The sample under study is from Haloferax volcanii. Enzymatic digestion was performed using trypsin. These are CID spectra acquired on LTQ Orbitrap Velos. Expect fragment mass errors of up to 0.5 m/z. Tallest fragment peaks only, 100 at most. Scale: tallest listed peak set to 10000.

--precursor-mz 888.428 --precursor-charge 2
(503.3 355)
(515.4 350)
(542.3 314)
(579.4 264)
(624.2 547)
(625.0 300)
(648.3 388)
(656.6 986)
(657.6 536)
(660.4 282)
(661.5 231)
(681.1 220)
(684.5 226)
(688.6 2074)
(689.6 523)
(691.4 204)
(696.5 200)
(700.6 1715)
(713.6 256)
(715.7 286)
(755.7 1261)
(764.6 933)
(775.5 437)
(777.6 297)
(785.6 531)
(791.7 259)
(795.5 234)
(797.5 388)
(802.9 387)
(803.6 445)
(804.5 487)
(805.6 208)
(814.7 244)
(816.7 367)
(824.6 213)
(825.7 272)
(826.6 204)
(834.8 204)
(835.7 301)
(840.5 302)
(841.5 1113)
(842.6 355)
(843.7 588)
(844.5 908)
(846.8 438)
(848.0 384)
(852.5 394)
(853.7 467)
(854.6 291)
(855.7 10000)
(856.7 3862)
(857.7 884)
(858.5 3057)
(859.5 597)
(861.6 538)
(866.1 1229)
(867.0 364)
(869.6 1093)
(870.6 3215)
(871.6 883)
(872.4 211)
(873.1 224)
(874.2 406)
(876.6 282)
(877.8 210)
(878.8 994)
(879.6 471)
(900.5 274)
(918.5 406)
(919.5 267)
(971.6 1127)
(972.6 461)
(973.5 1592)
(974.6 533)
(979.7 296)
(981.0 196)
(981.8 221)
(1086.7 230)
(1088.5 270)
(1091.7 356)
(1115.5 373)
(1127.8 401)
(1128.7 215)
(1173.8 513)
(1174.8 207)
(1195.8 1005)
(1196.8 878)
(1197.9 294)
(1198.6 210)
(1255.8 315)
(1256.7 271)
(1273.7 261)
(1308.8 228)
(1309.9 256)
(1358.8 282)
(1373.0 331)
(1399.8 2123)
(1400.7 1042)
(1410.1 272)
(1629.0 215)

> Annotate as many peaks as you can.
* 503.3 = y4
* 700.6 = y12++
* 755.7 = y13-H2O++
* 764.6 = y13++
* 803.6 = b7
* 840.5 = y7-H2O
* 841.5 = y7-NH3
* 842.6 = y7-NH3 isotope
* 858.5 = y7
* 859.5 = y7 isotope
* 900.5 = b8-H2O
* 918.5 = b8
* 919.5 = b8 isotope
* 973.5 = y8
* 974.6 = y8 isotope
* 1086.7 = y9
* 1273.7 = b11
* 1399.8 = y12
* 1400.7 = y12 isotope

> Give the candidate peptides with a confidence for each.
TFQPESLDPEEVQTR - 99%

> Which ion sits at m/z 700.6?
Identity of m/z 700.6: y12++ - the last 12 residues (PESLDPEEVQTR), charge 2+.